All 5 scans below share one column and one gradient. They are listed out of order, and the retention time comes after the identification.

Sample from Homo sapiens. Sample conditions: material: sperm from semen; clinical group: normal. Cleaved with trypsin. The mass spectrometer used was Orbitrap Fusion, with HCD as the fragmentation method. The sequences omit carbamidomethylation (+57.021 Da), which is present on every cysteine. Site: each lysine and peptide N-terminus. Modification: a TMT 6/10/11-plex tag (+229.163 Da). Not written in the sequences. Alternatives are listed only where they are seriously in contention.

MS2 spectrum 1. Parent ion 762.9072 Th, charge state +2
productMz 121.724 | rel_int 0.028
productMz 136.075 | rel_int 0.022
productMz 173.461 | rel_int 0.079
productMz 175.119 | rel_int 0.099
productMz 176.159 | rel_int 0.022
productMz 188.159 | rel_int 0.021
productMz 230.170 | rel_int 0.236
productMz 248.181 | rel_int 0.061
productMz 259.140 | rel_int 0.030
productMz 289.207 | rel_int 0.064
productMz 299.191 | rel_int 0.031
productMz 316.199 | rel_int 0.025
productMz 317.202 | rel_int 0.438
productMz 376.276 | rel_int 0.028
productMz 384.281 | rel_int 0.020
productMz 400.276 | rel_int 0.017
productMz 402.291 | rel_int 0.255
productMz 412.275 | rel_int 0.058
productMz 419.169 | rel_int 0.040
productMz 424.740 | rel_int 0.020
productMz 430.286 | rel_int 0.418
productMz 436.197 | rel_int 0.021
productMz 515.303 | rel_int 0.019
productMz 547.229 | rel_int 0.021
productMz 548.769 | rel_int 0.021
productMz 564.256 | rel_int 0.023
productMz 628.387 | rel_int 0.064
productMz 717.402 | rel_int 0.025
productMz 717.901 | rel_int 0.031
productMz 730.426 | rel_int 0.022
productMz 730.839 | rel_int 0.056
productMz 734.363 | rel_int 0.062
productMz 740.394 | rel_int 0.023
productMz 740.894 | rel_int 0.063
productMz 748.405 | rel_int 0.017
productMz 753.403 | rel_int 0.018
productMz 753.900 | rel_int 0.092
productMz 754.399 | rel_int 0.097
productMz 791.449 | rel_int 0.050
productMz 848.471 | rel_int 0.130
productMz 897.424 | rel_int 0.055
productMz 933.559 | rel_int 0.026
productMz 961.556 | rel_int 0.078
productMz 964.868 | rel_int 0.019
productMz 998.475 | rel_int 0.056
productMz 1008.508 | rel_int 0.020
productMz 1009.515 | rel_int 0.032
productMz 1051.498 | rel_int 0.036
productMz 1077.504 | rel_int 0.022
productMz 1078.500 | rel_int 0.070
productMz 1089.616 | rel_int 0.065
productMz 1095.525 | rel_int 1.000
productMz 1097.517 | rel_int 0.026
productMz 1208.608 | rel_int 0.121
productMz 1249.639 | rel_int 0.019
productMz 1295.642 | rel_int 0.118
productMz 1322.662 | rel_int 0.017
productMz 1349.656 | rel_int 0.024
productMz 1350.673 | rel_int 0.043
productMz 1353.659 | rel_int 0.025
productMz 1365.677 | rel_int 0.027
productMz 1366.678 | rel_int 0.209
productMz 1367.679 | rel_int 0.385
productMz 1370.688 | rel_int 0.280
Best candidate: SIPTYGLQCTR (secure)
Peak annotations:
- 175.119: y1
- 436.197: y3
- 564.256: y4
- 734.363: y6
- 897.424: y7
- 998.475: y8
- 1095.525: y9
- 1208.608: y10
- 317.202: b1
- 430.286: b2
- 628.387: b4
- 791.449: b5
- 848.471: b6
- 961.556: b7
- 1089.616: b8
- 1249.639: b9
- 259.140: y2-NH3
- 419.169: y3-NH3
- 547.229: y4-NH3
- 1078.500: y9-NH3
- 412.275: b2-H2O
- 289.207: a1
- 402.291: a2
- 933.559: a7
- 753.900: p-H2O^2
- 754.399: p-NH3^2
- 136.075: Imm-Y
- 230.170: cleaved tag
Retention time: 21.5 min

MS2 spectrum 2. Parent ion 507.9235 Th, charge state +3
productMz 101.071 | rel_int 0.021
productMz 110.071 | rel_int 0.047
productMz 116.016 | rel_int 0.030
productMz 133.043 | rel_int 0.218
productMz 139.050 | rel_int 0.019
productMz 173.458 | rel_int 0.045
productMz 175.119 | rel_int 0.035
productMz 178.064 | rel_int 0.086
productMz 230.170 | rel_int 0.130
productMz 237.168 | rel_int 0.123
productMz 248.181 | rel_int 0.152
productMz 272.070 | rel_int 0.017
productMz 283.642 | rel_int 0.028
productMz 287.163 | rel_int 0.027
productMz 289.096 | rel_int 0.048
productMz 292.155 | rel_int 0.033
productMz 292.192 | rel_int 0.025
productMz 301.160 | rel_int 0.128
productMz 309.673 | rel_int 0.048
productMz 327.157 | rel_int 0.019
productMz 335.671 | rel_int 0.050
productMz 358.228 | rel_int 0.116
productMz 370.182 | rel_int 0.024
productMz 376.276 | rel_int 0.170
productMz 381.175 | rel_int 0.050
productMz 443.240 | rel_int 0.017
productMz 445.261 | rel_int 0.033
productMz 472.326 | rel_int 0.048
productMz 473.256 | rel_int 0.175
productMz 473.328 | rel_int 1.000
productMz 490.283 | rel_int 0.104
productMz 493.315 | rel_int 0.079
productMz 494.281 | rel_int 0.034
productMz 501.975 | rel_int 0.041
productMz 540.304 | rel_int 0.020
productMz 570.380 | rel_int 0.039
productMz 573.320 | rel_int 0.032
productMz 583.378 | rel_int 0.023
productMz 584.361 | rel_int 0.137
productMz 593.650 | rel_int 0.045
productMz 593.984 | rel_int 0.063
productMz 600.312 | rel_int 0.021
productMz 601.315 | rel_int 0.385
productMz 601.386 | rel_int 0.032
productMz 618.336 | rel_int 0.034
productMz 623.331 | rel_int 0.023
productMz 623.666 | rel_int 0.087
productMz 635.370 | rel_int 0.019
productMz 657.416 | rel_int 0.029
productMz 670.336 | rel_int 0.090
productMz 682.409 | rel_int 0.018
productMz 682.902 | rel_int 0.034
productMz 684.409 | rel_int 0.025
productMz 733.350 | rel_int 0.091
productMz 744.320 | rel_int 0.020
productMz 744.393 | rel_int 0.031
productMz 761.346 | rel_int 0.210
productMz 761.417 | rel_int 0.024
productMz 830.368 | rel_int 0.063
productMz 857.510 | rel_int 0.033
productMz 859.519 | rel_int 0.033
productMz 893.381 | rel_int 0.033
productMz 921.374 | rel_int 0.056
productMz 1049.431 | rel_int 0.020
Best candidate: QN(deam)QCCQPK (secure)
Peak annotations:
- 376.276: y1
- 473.328: y2
- 237.168: y2^2
- 601.386: y3
- 761.417: y4
- 358.228: b1
- 473.256: b2
- 601.315: b3
- 761.346: b4
- 921.374: b5
- 1049.431: b6
- 583.378: y3-H2O
- 584.361: y3-NH3
- 744.393: y4-NH3
- 744.320: b4-NH3
- 445.261: a2
- 573.320: a3
- 733.350: a4
- 893.381: a5
- 289.096: QC internal
- 101.071: Imm-Q
- 133.043: Imm-C(cam)
- 230.170: cleaved tag
Retention time: 10.8 min

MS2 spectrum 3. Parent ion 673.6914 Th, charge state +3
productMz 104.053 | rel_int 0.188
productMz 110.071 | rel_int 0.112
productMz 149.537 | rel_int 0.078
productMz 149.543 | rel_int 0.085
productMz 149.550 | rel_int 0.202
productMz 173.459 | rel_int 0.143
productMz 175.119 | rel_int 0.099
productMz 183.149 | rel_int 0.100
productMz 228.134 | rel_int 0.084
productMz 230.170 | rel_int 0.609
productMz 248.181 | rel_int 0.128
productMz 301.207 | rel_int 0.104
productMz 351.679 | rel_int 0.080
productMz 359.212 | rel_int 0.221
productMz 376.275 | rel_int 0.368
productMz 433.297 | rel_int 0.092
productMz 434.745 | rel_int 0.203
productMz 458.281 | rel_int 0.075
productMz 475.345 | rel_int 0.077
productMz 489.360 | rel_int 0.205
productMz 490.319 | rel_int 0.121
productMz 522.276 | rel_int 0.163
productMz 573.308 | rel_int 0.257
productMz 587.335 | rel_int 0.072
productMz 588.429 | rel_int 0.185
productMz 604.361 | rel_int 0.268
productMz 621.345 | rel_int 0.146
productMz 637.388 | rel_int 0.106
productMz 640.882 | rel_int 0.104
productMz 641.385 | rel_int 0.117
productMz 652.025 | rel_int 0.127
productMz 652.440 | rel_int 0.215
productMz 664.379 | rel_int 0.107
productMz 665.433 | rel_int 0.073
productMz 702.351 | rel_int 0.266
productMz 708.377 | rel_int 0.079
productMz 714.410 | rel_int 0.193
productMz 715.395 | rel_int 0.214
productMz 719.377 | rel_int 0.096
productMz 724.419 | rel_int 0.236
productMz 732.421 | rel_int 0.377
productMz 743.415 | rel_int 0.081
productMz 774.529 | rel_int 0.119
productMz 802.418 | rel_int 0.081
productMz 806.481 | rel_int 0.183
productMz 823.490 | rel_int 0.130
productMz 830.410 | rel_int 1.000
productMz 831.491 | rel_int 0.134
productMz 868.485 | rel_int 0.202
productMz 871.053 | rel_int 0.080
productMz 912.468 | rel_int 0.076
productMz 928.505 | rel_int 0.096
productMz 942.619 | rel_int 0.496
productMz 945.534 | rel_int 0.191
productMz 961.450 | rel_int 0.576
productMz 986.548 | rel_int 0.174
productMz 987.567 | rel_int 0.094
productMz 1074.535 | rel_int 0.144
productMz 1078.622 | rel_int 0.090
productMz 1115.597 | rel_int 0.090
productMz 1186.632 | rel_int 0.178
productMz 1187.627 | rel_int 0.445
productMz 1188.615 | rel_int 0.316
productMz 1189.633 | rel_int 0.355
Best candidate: EVDEQMLNVQNKN (secure)
Peak annotations:
- 490.319: y2
- 604.361: y3
- 732.421: y4
- 831.491: y5
- 945.534: y6
- 359.212: b1
- 458.281: b2
- 573.308: b3
- 702.351: b4
- 830.410: b5
- 961.450: b6
- 1074.535: b7
- 587.335: y3-NH3
- 714.410: y4-H2O
- 715.395: y4-NH3
- 928.505: y6-NH3
- 802.418: a5
- 104.053: Imm-M
- 230.170: cleaved tag
Retention time: 22.1 min

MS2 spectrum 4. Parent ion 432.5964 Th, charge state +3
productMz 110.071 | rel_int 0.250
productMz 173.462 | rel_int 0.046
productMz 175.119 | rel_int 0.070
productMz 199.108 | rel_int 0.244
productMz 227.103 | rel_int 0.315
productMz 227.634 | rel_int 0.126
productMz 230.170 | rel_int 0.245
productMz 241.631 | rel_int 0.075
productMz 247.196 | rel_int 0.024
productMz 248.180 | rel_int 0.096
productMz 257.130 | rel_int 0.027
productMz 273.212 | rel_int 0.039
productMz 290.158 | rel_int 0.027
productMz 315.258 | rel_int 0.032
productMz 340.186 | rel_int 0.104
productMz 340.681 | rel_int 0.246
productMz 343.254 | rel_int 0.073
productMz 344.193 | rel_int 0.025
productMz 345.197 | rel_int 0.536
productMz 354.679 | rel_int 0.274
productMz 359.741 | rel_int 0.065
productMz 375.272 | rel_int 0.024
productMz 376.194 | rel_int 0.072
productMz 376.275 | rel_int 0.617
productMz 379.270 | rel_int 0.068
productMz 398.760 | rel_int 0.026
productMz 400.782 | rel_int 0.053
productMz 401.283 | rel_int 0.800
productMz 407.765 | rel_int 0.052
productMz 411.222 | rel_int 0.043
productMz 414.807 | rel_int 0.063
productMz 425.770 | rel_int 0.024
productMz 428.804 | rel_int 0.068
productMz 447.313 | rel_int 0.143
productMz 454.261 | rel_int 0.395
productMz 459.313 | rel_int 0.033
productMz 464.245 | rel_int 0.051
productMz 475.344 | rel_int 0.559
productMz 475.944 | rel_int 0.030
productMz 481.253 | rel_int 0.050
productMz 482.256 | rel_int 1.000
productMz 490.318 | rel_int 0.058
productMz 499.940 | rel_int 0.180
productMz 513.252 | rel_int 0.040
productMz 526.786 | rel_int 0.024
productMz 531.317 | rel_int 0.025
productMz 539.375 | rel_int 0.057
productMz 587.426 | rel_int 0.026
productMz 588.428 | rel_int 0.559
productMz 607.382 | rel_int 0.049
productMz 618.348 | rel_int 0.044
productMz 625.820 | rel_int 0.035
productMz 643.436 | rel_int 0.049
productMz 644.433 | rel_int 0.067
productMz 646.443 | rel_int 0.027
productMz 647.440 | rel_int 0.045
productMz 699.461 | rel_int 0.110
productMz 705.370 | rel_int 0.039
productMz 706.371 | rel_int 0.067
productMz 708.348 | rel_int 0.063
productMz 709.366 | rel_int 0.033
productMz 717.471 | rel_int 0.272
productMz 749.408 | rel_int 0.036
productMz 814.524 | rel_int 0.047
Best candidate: DHPELVK (secure)
Peak annotations:
- 376.275: y1
- 475.344: y2
- 588.428: y3
- 717.471: y4
- 814.524: y5
- 407.765: y5^2
- 345.197: b1
- 482.256: b2
- 241.631: b2^2
- 290.158: b3^2
- 708.348: b4
- 354.679: b4^2
- 411.222: b5^2
- 699.461: y4-H2O
- 398.760: y5-H2O^2
- 464.245: b2-H2O
- 454.261: a2
- 199.108: PE-CO internal
- 227.103: PE internal
- 340.186: PEL internal
- 110.071: Imm-H
- 230.170: cleaved tag
Retention time: 15.5 min

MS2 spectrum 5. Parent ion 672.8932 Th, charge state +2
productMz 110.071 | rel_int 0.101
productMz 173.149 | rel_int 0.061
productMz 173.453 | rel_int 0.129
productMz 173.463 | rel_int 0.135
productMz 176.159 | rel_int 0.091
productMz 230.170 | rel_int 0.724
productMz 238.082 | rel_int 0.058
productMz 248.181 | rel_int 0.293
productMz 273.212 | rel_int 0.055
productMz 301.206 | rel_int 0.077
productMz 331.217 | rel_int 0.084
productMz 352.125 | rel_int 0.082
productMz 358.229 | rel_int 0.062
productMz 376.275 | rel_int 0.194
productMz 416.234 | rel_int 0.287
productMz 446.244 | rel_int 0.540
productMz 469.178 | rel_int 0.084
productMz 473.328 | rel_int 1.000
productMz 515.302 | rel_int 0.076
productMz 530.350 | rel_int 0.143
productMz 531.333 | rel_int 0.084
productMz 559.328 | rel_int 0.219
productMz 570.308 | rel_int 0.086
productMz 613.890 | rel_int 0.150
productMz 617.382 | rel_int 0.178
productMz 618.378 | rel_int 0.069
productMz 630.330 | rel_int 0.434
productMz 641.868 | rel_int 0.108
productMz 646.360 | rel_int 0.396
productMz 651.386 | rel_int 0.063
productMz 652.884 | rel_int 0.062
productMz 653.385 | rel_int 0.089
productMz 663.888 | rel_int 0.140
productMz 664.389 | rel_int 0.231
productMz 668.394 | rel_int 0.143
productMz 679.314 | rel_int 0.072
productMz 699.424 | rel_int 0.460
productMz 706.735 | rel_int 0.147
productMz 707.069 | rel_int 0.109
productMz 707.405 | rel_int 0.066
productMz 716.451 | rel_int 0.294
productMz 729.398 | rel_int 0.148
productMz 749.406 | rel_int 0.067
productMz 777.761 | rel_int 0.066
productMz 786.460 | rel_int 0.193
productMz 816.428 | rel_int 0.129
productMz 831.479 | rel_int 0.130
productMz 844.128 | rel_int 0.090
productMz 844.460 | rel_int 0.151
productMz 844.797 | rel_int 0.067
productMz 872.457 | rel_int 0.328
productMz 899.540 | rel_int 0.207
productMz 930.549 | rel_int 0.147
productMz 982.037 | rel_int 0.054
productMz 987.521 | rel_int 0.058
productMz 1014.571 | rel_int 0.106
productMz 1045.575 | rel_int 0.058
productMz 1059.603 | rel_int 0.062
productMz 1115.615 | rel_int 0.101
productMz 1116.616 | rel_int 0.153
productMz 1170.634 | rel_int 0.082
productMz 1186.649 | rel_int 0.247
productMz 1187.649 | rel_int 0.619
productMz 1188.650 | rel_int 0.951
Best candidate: TDLSPEPK (secure)
Peak annotations:
- 376.275: y1
- 473.328: y2
- 699.424: y4
- 786.460: y5
- 899.540: y6
- 1014.571: y7
- 331.217: b1
- 446.244: b2
- 559.328: b3
- 646.360: b4
- 872.457: b6
- 531.333: a3
- 844.460: a6
- 663.888: p-H2O^2
- 230.170: cleaved tag
Retention time: 17.4 min